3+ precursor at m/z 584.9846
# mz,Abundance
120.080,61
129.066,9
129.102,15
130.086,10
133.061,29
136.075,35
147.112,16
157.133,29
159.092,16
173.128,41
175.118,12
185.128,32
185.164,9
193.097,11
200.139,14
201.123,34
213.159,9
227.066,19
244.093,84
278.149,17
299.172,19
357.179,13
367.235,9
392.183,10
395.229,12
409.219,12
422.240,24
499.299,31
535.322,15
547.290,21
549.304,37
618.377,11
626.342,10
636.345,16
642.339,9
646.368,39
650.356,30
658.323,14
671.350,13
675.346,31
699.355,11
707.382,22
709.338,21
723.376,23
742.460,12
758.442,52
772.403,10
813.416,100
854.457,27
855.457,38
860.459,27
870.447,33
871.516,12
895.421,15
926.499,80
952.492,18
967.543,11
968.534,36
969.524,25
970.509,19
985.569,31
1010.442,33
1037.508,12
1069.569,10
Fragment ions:
* 185.128 = y1
* 409.219 = y3
* 636.345 = y5
* 723.376 = y6
* 870.447 = y7
* 969.524 = y8
* 547.290 = y14 3+
* 671.350 = b6
* 952.492 = y8-NH3
* 120.080 = imm F
Call: IPFNQALVFSNLHSR[Label:13C(6)15N(4)]
Estimated probability: 85%
Other contenders: something unlisted (confidence 15%)
PTMs: a heavy SILAC label on R15
Explained intensity: 16%
Cleavages seen: 8 of 14
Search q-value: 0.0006
Protein match: Probable ATP-dependent RNA helicase DDX20 (DDX20, Q9UHI6)
Residues whose order the peaks leave open: P2-A6, N11-L12, H13-S14

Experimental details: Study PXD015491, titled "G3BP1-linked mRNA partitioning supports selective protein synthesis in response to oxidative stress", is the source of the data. The sample is from Homo sapiens. The study asks how the stress granule nucleator G3BP1 partitions mRNAs and proteins under arsenite-induced oxidative stress in prostate cancer PC-3 cells. For proteomics, APEX proximity labelling compared heavy SILAC cells expressing APEX-G3BP1 with light SILAC cells expressing empty APEX vector, with or without arsenite. Biotinylated proteins were pulled down with streptavidin and the light and heavy samples were mixed per run. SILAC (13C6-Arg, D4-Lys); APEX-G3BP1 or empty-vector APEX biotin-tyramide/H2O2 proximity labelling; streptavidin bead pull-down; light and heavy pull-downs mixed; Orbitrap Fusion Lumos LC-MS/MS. Experimental condition: strain: PC-3; material: cells; extract: streptavidin pull-down of APEX-biotinylated proteins; silac mix: light empty-vector APEX control and heavy APEX-G3BP1. Enzymatic digestion was performed using trypsin. Tandem mass spectra were obtained on Orbitrap Fusion Lumos by means of HCD fragmentation.